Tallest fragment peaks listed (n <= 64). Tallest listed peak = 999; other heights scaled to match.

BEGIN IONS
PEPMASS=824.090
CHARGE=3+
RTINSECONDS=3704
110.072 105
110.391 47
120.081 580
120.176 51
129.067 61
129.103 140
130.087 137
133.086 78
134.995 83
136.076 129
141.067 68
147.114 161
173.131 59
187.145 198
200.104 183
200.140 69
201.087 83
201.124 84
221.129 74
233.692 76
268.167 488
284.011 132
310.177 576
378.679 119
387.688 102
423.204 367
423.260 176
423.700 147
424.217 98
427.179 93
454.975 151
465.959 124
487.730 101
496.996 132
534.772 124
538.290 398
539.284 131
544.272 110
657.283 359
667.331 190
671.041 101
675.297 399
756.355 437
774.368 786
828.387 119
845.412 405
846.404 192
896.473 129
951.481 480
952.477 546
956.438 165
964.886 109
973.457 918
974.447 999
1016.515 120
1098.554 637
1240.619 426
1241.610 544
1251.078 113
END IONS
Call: HTGMFTVAQLATIFGNIEDIYK via the M+1 peak
Certainty: high, 85%
Other contenders: HTGMFTVAQ(+0.98)LATIFGNIEDIYK, very low, 5%
The extra dalton could be deamidation or an isotope peak.
Elemental formula: C113H173N27O33S; Monoisotopic mass: 2468.2410 Da; Protein match: Spermatogenesis-associated protein 13 (SPATA13, Q96N96); Location: 273-294; Species: Homo sapiens
Ion assignments (best match): [(110.07, "H immonium"), (120.08, "F immonium"), (129.10, "y1-18"), (130.09, "y1-17"), (136.08, "Y immonium"), (147.11, "y1"), (173.13, "internal TV-28"), (200.10, "internal AQ"), (201.12, "internal TV"), (310.18, "y2"), (378.68, "b7-18^2+"), (387.69, "b7^2+"), (423.20, "b8^2+"), (423.26, "y3"), (427.18, "b4"), (534.77, "b10-18^2+"), (538.29, "y4"), (657.28, "b6-18"), (667.33, "y5"), (675.30, "b6"), (756.36, "b7-18"), (774.37, "b7"), (845.41, "b8"), (951.48, "y8"), (952.48, "y8 M+1"), (956.44, "b9-17"), (973.46, "b9"), (1098.55, "y9"), (1240.62, "b12-18"), (1241.61, "b12-17")]

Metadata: The sample derives from Homo sapiens. The digestion used trypsin. Fragmentation method: HCD.